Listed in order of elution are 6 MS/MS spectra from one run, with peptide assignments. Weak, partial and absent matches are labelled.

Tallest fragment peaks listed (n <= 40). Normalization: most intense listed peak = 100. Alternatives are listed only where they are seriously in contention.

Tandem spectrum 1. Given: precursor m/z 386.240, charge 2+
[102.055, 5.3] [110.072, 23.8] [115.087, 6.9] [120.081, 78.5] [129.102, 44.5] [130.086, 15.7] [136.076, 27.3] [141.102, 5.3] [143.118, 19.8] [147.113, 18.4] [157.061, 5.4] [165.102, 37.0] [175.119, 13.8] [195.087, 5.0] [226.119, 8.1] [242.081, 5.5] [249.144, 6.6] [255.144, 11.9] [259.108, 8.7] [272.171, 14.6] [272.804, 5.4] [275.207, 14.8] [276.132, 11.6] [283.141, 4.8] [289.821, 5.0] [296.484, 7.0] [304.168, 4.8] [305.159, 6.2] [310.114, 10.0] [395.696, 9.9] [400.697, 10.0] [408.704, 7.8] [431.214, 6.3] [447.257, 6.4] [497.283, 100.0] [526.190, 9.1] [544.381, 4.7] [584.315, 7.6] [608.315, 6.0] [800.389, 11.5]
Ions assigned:
  147.113 y_1
  275.207 y_2
  544.381 y_5
  157.061 b_1
  129.102 y_1-H2O
  130.086 y_1-NH3
Match: (+27.99)-QAGLVKK, probability 0.40
Precursor neutral mass: 770.465 Da

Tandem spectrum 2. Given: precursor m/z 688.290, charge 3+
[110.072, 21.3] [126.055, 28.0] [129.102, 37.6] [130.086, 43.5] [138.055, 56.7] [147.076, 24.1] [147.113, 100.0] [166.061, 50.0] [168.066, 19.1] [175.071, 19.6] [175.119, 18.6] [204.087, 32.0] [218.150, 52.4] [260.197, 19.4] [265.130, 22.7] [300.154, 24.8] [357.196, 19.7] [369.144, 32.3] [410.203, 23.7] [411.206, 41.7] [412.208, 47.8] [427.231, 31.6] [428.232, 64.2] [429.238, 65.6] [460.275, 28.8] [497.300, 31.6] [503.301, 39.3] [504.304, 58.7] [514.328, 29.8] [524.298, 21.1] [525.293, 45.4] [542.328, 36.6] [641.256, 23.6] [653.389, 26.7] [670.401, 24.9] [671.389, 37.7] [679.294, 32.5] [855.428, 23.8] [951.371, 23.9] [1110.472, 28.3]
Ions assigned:
  147.113 y_1
  218.150 y_2
  369.144 y_3
  641.256 y_6
  175.071 b_2
  951.371 b_8
  129.102 y_1-H2O
  130.086 y_1-NH3
  147.076 a_2
Match: SSEDKQEM(+15.99)LQTEGSQC(+47.98)AK, probability 0.40
Precursor neutral mass: 2061.848 Da

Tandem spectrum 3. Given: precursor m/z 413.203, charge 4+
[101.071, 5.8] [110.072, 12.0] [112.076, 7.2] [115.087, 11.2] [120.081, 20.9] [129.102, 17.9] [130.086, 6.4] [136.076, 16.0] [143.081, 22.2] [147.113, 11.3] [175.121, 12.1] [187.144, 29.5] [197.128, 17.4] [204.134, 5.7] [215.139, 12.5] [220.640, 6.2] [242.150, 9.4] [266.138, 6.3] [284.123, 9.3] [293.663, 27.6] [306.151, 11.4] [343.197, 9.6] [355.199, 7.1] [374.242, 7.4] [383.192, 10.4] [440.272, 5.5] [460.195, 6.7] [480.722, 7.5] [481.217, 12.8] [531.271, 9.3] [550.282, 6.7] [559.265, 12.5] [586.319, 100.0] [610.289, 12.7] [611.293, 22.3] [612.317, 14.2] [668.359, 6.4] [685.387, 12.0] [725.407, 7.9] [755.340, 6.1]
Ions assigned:
  175.121 y_1
  460.195 b_4
  559.265 b_5
  480.722 y_8-H2O++
  481.217 y_8-NH3++
  531.271 a_5
  101.071 imm(Q)
Match: MRN(+0.98)GVLQDSTDKER, probability 0.45
Precursor neutral mass: 1648.783 Da

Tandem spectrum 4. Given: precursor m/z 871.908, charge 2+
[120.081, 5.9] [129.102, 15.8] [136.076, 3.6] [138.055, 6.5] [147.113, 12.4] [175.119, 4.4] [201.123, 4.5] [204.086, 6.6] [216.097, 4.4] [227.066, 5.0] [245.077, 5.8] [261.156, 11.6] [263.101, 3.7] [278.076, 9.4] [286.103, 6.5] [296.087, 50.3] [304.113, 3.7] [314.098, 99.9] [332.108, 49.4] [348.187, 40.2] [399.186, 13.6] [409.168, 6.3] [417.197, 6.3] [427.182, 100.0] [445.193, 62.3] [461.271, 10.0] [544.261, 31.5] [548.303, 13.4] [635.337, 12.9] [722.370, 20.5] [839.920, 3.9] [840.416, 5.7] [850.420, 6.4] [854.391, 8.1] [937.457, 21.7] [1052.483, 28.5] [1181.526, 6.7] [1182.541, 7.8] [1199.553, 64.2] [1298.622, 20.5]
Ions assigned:
  147.113 y_1
  261.156 y_2
  348.187 y_3
  461.271 y_4
  548.303 y_5
  635.337 y_6
  722.370 y_7
  850.420 y_8
  937.457 y_9
  1052.483 y_10
  1199.553 y_11
  1298.622 y_12
  245.077 b_2
  332.108 b_3
  445.193 b_4
  544.261 b_5
  129.102 y_1-H2O
  227.066 b_2-H2O
  314.098 b_3-H2O
  427.182 b_4-H2O
  304.113 a_3
  417.197 a_4
  201.123 internal SL
  216.097 internal SQ
  263.101 internal FD
  120.081 imm(F)
Match: (+27.99)-ESSLVFDSQSSSISNK, probability 0.90
Theoretical neutral mass: 1741.8006 Da | Cleavages seen: 14 of 15 | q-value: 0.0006 | Precursor neutral mass: 1741.801 Da

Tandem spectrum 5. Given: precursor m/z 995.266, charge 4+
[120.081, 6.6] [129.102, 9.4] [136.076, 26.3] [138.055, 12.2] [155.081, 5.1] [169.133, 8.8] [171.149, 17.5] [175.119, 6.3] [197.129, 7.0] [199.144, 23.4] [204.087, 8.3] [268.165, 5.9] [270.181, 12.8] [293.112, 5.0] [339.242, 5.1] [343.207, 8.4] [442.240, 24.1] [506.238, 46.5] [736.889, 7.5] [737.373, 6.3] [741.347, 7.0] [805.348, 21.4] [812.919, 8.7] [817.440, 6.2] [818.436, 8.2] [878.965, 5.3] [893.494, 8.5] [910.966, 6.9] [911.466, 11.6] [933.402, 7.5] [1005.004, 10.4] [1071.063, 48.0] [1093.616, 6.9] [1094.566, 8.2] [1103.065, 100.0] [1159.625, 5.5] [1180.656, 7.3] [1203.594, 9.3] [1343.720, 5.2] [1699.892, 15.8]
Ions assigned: no ion series assigned
Match: unknown
Precursor neutral mass: 3977.035 Da

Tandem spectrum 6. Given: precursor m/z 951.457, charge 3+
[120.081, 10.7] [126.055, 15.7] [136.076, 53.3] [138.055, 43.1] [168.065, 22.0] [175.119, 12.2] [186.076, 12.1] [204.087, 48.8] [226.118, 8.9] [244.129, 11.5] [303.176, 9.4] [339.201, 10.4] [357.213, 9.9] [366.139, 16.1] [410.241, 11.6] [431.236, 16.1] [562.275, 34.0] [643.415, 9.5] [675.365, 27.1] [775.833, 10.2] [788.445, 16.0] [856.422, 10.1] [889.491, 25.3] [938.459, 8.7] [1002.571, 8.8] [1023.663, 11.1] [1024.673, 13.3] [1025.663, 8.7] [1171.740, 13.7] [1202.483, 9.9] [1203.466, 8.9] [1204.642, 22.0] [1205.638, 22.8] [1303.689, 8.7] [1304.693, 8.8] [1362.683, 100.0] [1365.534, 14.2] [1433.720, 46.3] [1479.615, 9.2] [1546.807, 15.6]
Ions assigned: no ion series assigned
Match: unidentified
Precursor neutral mass: 2851.349 Da

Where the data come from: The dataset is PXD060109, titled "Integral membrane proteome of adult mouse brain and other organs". The sample originates from Mus musculus. Sample details: genotype: wild type; material: kidney; extract: integral membrane fraction (carbonate-extracted); time: adult. Digested with trypsin.